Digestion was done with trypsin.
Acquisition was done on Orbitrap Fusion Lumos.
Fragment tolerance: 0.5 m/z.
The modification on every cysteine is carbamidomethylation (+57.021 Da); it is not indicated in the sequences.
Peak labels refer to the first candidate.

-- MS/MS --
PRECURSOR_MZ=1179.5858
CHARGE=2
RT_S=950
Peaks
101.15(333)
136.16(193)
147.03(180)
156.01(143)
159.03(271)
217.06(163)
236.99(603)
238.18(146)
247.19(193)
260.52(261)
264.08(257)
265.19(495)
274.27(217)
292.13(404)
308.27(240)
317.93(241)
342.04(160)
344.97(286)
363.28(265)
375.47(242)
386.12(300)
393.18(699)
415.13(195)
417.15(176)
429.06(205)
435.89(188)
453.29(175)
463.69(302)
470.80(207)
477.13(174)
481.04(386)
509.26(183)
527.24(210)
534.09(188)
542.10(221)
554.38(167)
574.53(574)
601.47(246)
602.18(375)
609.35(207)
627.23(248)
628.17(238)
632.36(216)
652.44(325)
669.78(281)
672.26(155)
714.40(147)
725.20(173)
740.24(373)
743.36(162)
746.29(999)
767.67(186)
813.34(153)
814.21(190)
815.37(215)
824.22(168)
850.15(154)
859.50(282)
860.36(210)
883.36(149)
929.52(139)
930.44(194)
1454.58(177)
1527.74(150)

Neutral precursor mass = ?
2357.157 Da, which is the difference m/z − 1.00728 multiplied by 2.

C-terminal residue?
K = lysine.

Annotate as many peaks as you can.
| m/z | ion |
|---|---|
| 147.03 | y1 |
| 574.53 | y5 |
| 746.29 | y7 |
| 859.50 | y8 |
| 930.44 | y9 |
| 509.26 | y10(2+) |
| 265.19 | b2 |
| 393.18 | b3 |
| 627.23 | b5 |
| 813.34 | b6 |
| 1527.74 | y15-H2O |
| 247.19 | b2-H2O |
| 609.35 | b5-H2O |
| 236.99 | a2 |
| 136.16 | imm. Y |
| 159.03 | imm. W |

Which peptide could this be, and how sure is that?
TYQYAWANDDISALTASNLLK
Est. probability: 99%